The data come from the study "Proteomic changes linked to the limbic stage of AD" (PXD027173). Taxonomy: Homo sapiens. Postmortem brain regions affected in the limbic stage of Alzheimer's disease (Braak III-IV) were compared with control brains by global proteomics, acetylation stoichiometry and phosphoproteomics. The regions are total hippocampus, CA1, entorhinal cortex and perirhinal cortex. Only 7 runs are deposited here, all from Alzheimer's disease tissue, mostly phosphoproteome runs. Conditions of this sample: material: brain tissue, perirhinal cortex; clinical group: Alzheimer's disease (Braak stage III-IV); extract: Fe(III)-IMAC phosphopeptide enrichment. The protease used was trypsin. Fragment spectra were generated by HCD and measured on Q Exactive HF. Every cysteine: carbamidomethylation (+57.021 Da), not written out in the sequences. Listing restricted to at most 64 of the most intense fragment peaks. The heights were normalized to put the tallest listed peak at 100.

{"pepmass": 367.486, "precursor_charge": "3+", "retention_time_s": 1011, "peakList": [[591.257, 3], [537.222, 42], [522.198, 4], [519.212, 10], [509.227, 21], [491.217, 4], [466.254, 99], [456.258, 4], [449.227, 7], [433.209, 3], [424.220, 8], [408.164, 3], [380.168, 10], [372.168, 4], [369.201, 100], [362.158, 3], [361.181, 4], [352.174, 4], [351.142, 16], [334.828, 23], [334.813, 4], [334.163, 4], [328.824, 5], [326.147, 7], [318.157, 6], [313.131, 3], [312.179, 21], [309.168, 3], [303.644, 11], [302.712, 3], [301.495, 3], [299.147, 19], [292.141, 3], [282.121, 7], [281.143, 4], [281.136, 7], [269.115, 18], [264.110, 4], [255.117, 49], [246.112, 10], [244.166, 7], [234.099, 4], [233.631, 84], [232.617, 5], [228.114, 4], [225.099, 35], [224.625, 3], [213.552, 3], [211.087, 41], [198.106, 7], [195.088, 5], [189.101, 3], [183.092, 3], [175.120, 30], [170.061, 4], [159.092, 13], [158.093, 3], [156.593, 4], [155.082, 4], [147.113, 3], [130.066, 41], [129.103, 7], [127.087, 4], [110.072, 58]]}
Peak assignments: 110.072 immonium H, 127.087 int PG-CO, 155.082 int PG, 156.593 y2++, 158.093 y1-NH3+, 159.092 immonium W, 175.120 y1+, 195.088 int GH, 225.099 b2+, 233.631 y4++, 264.110 b3-H2O+, 269.115 b5-H3PO4++, 282.121 b3+, 292.141 int PGH, 312.179 y2+, 318.157 y5-NH3++, 334.828 precursor-H3PO4+++, 351.142 b4-H3PO4+, 352.174 y3-NH3+, 361.181 y6-H3PO4++, 369.201 y3+, 433.209 y8-H3PO4++, 449.227 y4-NH3+, 466.254 y4+, 537.222 b5-H3PO4+
Best candidate: HSGS(ph)WPGHR
Estimated probability: 99%
Alternatives: none
Modifications: phosphorylation on S4
Formula: C44H62N17O15P
Calculated monoisotopic mass: 1099.4349 Da
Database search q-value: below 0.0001
From protein: Junctional cadherin 5-associated protein (JCAD, Q9P266)
Neutral mass: 1099.436 Da
Stretches of unproven order: H1-S2, S4-W5